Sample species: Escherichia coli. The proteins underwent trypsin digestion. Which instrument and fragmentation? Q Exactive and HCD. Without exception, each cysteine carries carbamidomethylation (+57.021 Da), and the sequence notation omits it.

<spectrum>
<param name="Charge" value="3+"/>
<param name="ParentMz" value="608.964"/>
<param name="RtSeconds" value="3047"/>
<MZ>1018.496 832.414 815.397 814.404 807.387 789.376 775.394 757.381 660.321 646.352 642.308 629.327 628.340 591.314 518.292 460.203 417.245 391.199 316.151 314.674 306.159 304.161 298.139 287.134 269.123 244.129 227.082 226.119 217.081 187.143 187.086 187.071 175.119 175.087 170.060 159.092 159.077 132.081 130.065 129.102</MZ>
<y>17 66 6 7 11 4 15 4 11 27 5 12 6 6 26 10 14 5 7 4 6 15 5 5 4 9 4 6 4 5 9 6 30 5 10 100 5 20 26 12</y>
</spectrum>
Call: TDKDSLFWGEQTIER
Certainty: near certain
Modifications: none
Elemental formula: C80H121N21O28
Explained intensity: 77%
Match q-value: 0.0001
Species: Escherichia coli
Precursor neutral mass: 1823.870 Da
Residues the ladder does not order: T1-D2, K3-D4, S5-L6
Peaks accounted for:
int. GE-CO	159.077
imm W	159.092
y1	175.119
int. GE	187.071
b2	217.081
int. DK	244.129
y2-NH3	287.134
int. DSL-H2O	298.139
y2	304.161
y5-H2O²⁺	314.674
int. DSL	316.151
y3	417.245
b4	460.203
y4	518.292
y5-H2O	628.340
y5-NH3	629.327
b6-H2O	642.308
y5	646.352
b6	660.321
y6-H2O	757.381
y6	775.394
b7-H2O	789.376
b7	807.387
y7-H2O	814.404
y7	832.414
y8	1018.496